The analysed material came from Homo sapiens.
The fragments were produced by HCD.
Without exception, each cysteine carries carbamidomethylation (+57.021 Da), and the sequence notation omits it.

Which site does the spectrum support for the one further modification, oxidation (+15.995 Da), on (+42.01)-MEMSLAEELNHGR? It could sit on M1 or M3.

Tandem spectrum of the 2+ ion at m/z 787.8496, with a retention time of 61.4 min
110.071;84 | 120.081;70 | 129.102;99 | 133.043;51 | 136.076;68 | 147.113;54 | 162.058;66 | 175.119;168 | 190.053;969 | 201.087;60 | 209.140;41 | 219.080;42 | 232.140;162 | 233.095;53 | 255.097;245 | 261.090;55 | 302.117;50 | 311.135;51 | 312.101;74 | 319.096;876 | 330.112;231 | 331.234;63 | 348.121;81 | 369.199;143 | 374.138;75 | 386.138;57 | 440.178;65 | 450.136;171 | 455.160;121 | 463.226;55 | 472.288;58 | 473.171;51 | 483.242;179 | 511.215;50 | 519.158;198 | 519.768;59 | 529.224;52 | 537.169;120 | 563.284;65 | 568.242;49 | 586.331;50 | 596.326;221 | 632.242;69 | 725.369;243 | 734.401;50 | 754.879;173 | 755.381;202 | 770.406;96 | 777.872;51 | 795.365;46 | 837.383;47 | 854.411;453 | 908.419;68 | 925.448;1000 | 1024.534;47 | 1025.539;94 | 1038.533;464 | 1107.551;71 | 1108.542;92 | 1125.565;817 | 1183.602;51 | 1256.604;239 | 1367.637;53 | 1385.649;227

The assignment to M1 agrees with b1 at 190.053, b2 at 319.096 and y11 at 1256.604, while the assignment to M3 does not. So it is M1: (+42.01)-M(+15.99)EMSLAEELNHGR.

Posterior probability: 0.99
Peak annotations: 110.071: immonium H; 162.058: a1; 175.119: y1; 190.053: b1; 201.087: AE internal; 219.080: MS internal; 232.140: y2; 233.095: EM-CO internal; 255.097: b2-CH4SO; 261.090: EM internal; 319.096: b2; 330.112: EMS-H2O internal; 348.121: EMS internal; 369.199: y3; 386.138: b3-CH4SO; 450.136: b3; 463.226: y8++; 473.171: b4-CH4SO; 483.242: y4; 519.158: b4-H2O; 519.768: y9++; 537.169: b4; 563.284: y10++; 596.326: y5; 632.242: b5-H2O; 725.369: y6; 837.383: y7-NH3; 854.411: y7; 908.419: y8-NH3; 925.448: y8; 1038.533: y9; 1107.551: y10-H2O; 1108.542: y10-NH3; 1125.565: y10; 1256.604: y11; 1367.637: y12-H2O; 1385.649: y12